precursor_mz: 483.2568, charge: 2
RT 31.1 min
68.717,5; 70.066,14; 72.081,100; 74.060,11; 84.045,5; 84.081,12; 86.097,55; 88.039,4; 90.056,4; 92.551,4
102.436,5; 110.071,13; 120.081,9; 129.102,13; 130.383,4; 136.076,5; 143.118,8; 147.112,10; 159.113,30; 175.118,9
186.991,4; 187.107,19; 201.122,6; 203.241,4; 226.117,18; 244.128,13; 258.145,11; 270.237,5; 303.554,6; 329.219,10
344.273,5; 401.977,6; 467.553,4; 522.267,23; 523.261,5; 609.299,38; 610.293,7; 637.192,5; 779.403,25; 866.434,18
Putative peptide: VSGISPSYR
Match confidence: confident
Molecular formula: C42H68N12O14
Calculated monoisotopic mass: 964.4978 Da
Bond coverage: 6 of 8
Protein match: Transcobalamin-2 (TCN2, Q9XSC9)
Taxon: Bos taurus
Measured neutral mass: 964.499 Da
Order not fixed by the main ion series: P6-Y8
Annotated peaks: 70.066: Imm-P, 72.081: Imm-V, 86.097: Imm-L/I, 136.076: Imm-Y, 159.113: a2, 175.118: y1, 187.107: b2, 201.122: internal IS, 226.117: b3-H2O, 244.128: b3, 258.145: internal SGI, 522.267: y4, 609.299: y5, 779.403: y7, 866.434: y8

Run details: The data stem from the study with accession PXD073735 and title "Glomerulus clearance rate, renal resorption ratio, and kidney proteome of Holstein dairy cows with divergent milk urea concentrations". This one is from Bos taurus. Experimental condition: strain: German Holstein; material: kidney cortex and medulla; medium: total mixed ration, 15% crude protein. The enzyme used for digestion was trypsin. The instrument used was Q Exactive HF.